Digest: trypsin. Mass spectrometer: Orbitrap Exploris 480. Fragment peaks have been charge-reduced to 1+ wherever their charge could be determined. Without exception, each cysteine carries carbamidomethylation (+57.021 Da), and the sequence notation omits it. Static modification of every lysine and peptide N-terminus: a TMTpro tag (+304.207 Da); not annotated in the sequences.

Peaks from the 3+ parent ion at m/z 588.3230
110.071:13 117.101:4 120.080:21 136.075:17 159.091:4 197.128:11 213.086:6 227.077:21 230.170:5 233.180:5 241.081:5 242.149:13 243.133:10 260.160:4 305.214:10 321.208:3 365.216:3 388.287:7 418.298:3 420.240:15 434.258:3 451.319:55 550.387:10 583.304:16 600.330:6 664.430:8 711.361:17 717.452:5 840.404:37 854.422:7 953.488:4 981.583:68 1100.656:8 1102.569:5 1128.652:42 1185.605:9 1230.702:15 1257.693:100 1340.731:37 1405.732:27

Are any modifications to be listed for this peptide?
Yes, as follows: oxidation on M6.

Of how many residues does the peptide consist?
9 residues in total.

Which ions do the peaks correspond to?
260.160 = y2 +QI, 981.583 = b3 +KED, 1128.652 = b4 +F, 1257.693 = b5 +E, 242.149 = y2-18, 243.133 = y2-17, 1340.731 = b6-64, 1100.656 = a4, 120.080 = imm F, 305.214 = whole tag

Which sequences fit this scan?
KEDFEM(+15.99)VQI
Match probability: 95%

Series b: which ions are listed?
b3, b4 and b5.

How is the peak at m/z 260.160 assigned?
The peak at m/z 260.160 is assigned to y2, which represents the last 2 residues (QI), charge 1+.